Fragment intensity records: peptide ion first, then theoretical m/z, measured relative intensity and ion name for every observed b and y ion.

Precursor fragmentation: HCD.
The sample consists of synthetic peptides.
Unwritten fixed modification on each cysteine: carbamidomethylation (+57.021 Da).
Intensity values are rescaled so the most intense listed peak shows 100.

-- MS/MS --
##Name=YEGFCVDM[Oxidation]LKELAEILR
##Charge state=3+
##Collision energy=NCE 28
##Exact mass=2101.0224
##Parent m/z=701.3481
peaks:
(175.119 3%) "y1",
(288.203 1%) "y2",
(293.113 34%) "b2",
(350.135 11%) "b3",
(401.287 3%) "y3",
(486.298 1%) "y8^2",
(497.203 2%) "b4",
(530.330 4%) "y4",
(601.367 7%) "y5",
(616.358 4%) "y10^2",
(673.871 11%) "y11^2",
(714.451 4%) "y6",
(723.405 11%) "y12^2",
(803.421 32%) "y13^2",
(843.493 8%) "y7",
(876.955 10%) "y14^2",
(905.466 100%) "y15^2",
(969.987 15%) "y16^2",
(971.588 5%) "y8",
(1084.672 2%) "y9",
(1231.708 1%) "y10",
(1346.735 2%) "y11"

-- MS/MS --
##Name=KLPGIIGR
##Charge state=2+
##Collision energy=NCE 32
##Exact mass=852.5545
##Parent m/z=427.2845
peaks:
(175.119 5%) "y1",
(232.140 2%) "y2",
(242.186 6%) "b2",
(306.695 33%) "y6^2",
(345.224 5%) "y3",
(458.309 4%) "y4",
(515.330 18%) "y5",
(612.383 100%) "y6",
(725.467 7%) "y7"

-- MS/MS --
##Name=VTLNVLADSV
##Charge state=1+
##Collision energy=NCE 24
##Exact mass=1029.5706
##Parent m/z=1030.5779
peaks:
(201.123 2%) "b2",
(314.207 2%) "b3",
(320.145 2%) "y3",
(391.182 2%) "y4",
(428.250 44%) "b4",
(504.266 23%) "y5",
(527.319 100%) "b5",
(603.335 19%) "y6",
(640.403 90%) "b6",
(711.440 67%) "b7",
(717.378 15%) "y7",
(826.467 83%) "b8",
(830.462 12%) "y8",
(913.499 54%) "b9",
(931.509 2%) "y9"

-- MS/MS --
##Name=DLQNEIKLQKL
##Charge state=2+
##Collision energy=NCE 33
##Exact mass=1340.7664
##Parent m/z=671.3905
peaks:
(132.102 5%) "y1",
(229.118 65%) "b2",
(260.197 100%) "y2",
(357.177 52%) "b3",
(388.255 18%) "y3",
(471.220 12%) "b4",
(493.306 5%) "y8^2",
(501.340 25%) "y4",
(557.335 20%) "y9^2",
(600.262 38%) "b5",
(613.877 8%) "y10^2",
(629.434 38%) "y5",
(713.346 8%) "b6",
(742.519 25%) "y6",
(871.561 12%) "y7",
(954.525 12%) "b8",
(985.604 30%) "y8",
(1082.584 10%) "b9",
(1113.663 8%) "y9"